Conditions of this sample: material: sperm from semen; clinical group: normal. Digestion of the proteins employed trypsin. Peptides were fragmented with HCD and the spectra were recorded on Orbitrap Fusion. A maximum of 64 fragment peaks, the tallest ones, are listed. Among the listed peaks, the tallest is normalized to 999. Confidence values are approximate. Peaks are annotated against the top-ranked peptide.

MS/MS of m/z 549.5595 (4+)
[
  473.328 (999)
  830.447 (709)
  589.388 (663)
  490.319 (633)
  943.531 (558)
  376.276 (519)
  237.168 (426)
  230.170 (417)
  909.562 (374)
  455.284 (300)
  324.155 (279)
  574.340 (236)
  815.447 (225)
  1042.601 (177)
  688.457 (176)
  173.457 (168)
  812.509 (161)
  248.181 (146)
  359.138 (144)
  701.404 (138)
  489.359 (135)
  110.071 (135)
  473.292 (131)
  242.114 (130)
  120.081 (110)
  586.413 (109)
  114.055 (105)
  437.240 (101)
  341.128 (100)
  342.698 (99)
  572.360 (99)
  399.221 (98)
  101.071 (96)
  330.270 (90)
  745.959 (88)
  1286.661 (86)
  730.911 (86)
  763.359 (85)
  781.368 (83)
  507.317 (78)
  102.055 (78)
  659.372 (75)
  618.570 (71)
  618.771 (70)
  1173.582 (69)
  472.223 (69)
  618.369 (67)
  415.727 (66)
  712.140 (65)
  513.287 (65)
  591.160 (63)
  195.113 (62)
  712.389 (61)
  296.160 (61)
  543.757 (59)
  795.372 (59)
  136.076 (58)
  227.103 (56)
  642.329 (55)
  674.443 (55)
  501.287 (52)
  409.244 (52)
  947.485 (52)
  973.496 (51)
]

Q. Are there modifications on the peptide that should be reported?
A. Yes, this peptide carries acetylation on the N-terminus, a TMT 6/10/11-plex tag on K5, carbamidomethylation on C8 and a TMT 6/10/11-plex tag on K15.

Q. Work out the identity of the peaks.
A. 473.328 y2 | 376.276 y1 | 237.168 y2^2 | 230.170 intact tag | 909.562 y6 | 455.284 y6^2 | 324.155 internal-PPE | 574.340 internal-TDK(tmt) | 815.447 b5 | 812.509 y5 | 359.138 internal-PTC(cam) | 242.114 b2 | 586.413 y3 | 114.055 b1 | 437.240 internal-IPPE | 341.128 internal-PTC(cam)-H2O | 399.221 b5-H2O^2 | 101.071 immonium Q | 1286.661 b9 | 102.055 immonium E | 1173.582 b8 | 472.223 internal-PTC(cam)I

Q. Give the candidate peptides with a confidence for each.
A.
* (ac)-AQTDK(tmt)PTC(cam)IPPELPK(tmt), secure, 99%

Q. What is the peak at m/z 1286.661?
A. m/z: 1286.661 | Ion: b9 | Description: the first 9 residues (AQTDKPTCI), charge 1+

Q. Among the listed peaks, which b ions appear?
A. b1, b2, b5, b8 and b9.

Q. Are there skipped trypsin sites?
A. No.